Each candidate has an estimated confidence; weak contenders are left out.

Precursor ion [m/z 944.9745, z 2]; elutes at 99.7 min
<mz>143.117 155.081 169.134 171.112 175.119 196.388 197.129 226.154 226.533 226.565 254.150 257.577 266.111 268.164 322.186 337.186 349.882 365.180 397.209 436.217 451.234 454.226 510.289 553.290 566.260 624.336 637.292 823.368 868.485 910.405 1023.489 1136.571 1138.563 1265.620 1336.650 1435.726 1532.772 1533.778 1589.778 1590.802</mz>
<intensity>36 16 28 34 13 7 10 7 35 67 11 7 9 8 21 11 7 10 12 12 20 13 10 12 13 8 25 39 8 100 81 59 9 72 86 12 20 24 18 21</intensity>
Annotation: 175.119 [y1 +R], 322.186 [y2 +F], 451.234 [y3 +E], 566.260 [y4 +D], 637.292 [y5 +A], 823.368 [y6 +W], 910.405 [y7 +S], 1023.489 [y8 +L], 1136.571 [y9 +L], 1265.620 [y10 +E], 1336.650 [y11 +A], 1435.726 [y12 +V], 1532.772 [y13 +P], 1589.778 [y14 +G], 171.112 [b2 +GL], 454.226 [b5 +EGP], 553.290 [b6 +V], 624.336 [b7 +A], 436.217 [b5-H2O], 143.117 [a2], 155.081 [internal GP], 169.134 [internal PV-CO], 197.129 [internal PV], 254.150 [internal GPV], 268.164 [internal PVA], 397.209 [internal LEGP], 510.289 [internal PVAEL], 1533.778 [y13 M+1]
Possible identities:
1) GLEGPVAELLSWADEFR	99%
Monoisotopic mass: 1887.9367 Da
Precursor mass error: -1.2 ppm
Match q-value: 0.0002
Neutral mass: 1887.934 Da

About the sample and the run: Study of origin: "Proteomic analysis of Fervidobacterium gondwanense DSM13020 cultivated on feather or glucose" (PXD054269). The sample comes from Fervidobacterium gondwanense DSM 13020. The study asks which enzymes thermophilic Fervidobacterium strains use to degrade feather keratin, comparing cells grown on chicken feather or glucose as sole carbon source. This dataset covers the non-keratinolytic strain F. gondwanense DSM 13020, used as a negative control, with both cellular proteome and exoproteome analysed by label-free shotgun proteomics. The sample: strain: DSM 13020; genome: CP126501. The digest was prepared with trypsin. Data were collected on Orbitrap Exploris 480.